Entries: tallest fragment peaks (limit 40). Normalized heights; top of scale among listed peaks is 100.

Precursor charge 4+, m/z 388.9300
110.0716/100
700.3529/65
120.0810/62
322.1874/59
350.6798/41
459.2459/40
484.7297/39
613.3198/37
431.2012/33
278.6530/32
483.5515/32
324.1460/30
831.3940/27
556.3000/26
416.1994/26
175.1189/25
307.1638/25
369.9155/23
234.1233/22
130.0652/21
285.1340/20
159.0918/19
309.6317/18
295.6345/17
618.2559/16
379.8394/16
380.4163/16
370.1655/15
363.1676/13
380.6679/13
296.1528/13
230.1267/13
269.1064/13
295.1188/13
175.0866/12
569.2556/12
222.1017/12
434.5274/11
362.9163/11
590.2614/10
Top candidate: NFHWHMSGPHFR
Confidence in the match: secure, 99%
Other candidates: none found
Chemical formula: C72H93N23O15S
Error: -2.1 ppm
Intensity explained: 74%
Bonds covered: 9 of 11
Neutral mass: 1551.691 Da
Order taken from the database: N1-F2, H3-W4
Assigned peaks: y1 +R = 175.1189, y2 +F = 322.1874, y3 +H = 459.2459, y3^2+ = 230.1267, y4 +P = 556.3000, y4^2+ = 278.6530, y5 +G = 613.3198, y5^2+ = 307.1638, y6 +S = 700.3529, y6^2+ = 350.6798, y6^3+ = 234.1233, y7 +M = 831.3940, y7^2+ = 416.1994, y8^2+ +H = 484.7297, y10^3+ +HW = 431.2012, y9-NH3^2+ = 569.2556, int(HM) = 269.1064, int(FH) = 285.1340, int(HW-CO) = 296.1528, int(HW) = 324.1460, imm H = 110.0716, imm F = 120.0810, imm W = 159.0918

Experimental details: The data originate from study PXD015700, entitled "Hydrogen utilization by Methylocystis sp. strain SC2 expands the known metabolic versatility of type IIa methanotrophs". Sample species: Methylocystis hydrogenophila. Sample details: strain: SC2; material: cells. The proteins were cleaved with trypsin. Source instrument: Q Exactive.